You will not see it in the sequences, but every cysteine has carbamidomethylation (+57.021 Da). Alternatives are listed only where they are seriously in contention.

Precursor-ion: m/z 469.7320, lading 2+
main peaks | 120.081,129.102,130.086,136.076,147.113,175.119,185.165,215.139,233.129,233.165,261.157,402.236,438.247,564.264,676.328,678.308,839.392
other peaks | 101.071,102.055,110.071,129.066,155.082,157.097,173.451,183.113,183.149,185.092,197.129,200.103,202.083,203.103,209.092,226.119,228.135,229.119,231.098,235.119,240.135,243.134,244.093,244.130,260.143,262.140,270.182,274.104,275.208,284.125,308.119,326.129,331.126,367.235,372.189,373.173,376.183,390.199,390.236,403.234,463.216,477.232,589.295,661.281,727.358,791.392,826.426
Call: FLNSSQDK [99%]
Mods: none
Error: -1.1 ppm
Explained intensity: 52%
Bonds covered: 7 of 7
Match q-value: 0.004
Species: Fusobacterium nucleatum
Peak assignments:
  147.113 y1
  262.140 y2
  390.199 y3
  477.232 y4
  564.264 y5
  678.308 y6
  791.392 y7
  261.157 b2
  129.102 y1-H2O
  130.086 y1-NH3
  244.130 y2-H2O
  372.189 y3-H2O
  373.173 y3-NH3
  661.281 y6-NH3
  233.165 a2
  202.083 int NS
  228.135 int LN
  244.093 int QD
  331.126 int SQD
  101.071 immonium Q
  120.081 immonium F

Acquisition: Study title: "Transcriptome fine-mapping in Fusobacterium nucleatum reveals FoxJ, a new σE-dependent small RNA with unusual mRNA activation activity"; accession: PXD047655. The biological source of the sample is Fusobacterium nucleatum subsp. nucleatum ATCC 23726. The sample: strain: ATCC 23726; material: cells; genome: NZ_CP028109.1. Enzyme used for proteolysis: trypsin. Instrument and fragmentation method: Orbitrap Fusion, HCD.